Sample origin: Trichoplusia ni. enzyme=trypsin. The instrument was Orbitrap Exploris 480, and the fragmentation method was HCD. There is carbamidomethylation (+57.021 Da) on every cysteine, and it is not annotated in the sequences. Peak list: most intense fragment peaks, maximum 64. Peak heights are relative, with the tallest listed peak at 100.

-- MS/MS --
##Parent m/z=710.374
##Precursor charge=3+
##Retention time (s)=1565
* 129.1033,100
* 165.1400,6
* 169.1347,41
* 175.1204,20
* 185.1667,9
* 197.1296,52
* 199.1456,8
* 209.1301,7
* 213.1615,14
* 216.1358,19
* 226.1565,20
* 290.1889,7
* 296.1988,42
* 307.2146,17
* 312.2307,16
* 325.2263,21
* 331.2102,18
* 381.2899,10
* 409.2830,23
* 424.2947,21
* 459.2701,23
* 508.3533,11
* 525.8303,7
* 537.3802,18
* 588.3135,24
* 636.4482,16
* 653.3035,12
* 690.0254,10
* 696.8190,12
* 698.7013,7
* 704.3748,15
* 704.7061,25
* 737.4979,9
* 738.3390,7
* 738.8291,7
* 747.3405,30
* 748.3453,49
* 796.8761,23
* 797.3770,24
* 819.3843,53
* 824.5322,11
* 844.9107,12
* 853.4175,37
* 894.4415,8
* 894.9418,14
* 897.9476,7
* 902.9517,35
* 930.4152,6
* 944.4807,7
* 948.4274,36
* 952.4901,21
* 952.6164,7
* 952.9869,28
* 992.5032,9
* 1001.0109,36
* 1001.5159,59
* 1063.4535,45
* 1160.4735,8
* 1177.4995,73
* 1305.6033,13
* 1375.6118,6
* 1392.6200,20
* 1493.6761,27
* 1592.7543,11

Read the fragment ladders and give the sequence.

Neutral precursor mass: 2128.100 Da, from m/z 710.374 at charge 3+.

With water plus a proton (19.018) as the starting point, the y ladder from the C-terminus reads:
y1 175.1204: +156.1026 = R
y? 331.2102: +156.0898 = tentatively R, or G + V, order unknown
y? 459.2701: +128.0599 = Q
y? 588.3135: +129.0434 = E
y? 748.3453: +160.0318 = C(+57.02)
y? 819.3843: +71.0390 = A
y? 948.4274: +129.0431 = E
y? 1063.4535: +115.0261 = D
y? 1177.4995: +114.0460 = N
y? 1305.6033: +128.1038 = K
y? 1392.6200: +87.0167 = S
y? 1493.6761: +101.0561 = T
y? 1592.7543: +99.0782 = V
Last y ion to whole peptide (MH+): 536.35 = a gap, not read here

b ladder from the N-terminus, baseline proton = 1.007:
b2 226.1565: +225.1492 = tentatively K + P, order unknown
b3 325.2263: +99.0698 = V
b4 424.2947: +99.0684 = V
b5 537.3802: +113.0855 = L/I
b6 636.4482: +99.0680 = V
b7 737.4979: +101.0497 = T
b8 824.5322: +87.0343 = S

Combined: {225.1492}VVLVTSKNDEACEQ{156.0898}R. These steps give only the mass of each gap. Any L could be I.

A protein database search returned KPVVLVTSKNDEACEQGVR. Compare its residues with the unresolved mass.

KP weighs 225.148, for the gap of 225.1492.
GV weighs 156.090, for the gap of 156.0898.
The peptide's calculated mass is 2128.095 Da.

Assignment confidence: almost certain
Annotation:
ion	m/z
int PV-CO	169.1347
y1	175.1204
int VL-CO	185.1667
int PV	197.1296
int VV	199.1456
b2-NH3	209.1301
int VL	213.1615
int SK	216.1358
b2	226.1565
int PVV	296.1988
b3-H2O	307.2146
int VVL	312.2307
b3	325.2263
y3	331.2102
int PVVL	409.2830
b4	424.2947
y4	459.2701
int PVVLV	508.3533
b5	537.3802
y5	588.3135
b6	636.4482
y11^2	653.3035
y12^2	696.8190
parent-H2O^3	704.3748
parent-NH3^3	704.7061
b7	737.4979
y13-H2O^2	738.3390
y13-NH3^2	738.8291
y13^2	747.3405
y6	748.3453
y14^2	796.8761
y14^2 M+1	797.3770
y7	819.3843
b8	824.5322
y15-NH3^2	844.9107
y15^2	853.4175
y16-NH3^2	894.4415
y16-NH3^2 M+1	894.9418
y16^2	902.9517
y8-H2O	930.4152
y8	948.4274
y17^2	952.4901
y17^2 M+1	952.9869
y18-NH3^2	992.5032
y18^2	1001.0109
y18^2 M+1	1001.5159
y9	1063.4535
y10-NH3	1160.4735
y10	1177.4995
y11	1305.6033
y12-NH3	1375.6118
y12	1392.6200
y13	1493.6761
y14	1592.7543